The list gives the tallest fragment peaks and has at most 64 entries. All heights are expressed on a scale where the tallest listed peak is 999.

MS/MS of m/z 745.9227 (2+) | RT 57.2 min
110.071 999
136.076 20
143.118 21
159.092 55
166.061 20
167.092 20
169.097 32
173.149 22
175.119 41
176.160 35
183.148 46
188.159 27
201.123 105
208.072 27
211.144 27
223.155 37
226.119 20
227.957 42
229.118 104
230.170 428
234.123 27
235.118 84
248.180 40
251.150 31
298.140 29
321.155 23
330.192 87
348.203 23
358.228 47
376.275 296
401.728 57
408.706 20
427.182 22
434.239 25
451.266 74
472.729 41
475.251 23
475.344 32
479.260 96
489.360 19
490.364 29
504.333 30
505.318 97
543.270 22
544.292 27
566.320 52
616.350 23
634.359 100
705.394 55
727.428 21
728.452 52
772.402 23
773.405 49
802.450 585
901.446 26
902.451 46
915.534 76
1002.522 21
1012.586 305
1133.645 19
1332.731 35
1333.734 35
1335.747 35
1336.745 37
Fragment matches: [(376.275, "y1"), (505.318, "y2"), (634.359, "y3"), (705.394, "y4"), (802.450, "y5"), (401.728, "y5^2+"), (915.534, "y6"), (1012.586, "y7"), (229.118, "b2"), (479.260, "b4"), (616.350, "y3-18"), (566.320, "y8-18^2+"), (201.123, "a2"), (451.266, "a4"), (169.097, "internal-PA"), (183.148, "internal-PL-28"), (211.144, "internal-PL"), (223.155, "internal-LH-28"), (235.118, "internal-HP"), (251.150, "internal-LH"), (298.140, "internal-PAE"), (348.203, "internal-LHP"), (427.182, "internal-PAEE"), (110.071, "immonium H"), (230.170, "whole tag")]
Possible peptides:
1. DLLHPLPAEEK[TMT6plex]	0.99
Molecular formula: C65[13C]4H112N15[15N]O20 | Monoisotopic mass: 1489.8343 Da | Mass error: -2.3 ppm | Intensity explained: 75% | Bond coverage: 8 of 10 | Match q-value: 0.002

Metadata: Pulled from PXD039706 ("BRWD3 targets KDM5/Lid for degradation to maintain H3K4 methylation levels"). The sample is from Drosophila melanogaster. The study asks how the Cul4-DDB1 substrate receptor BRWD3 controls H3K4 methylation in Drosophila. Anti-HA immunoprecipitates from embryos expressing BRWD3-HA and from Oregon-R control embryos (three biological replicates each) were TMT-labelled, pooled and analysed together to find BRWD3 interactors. Cleavage enzyme: trypsin. Measured on Orbitrap Fusion (HCD).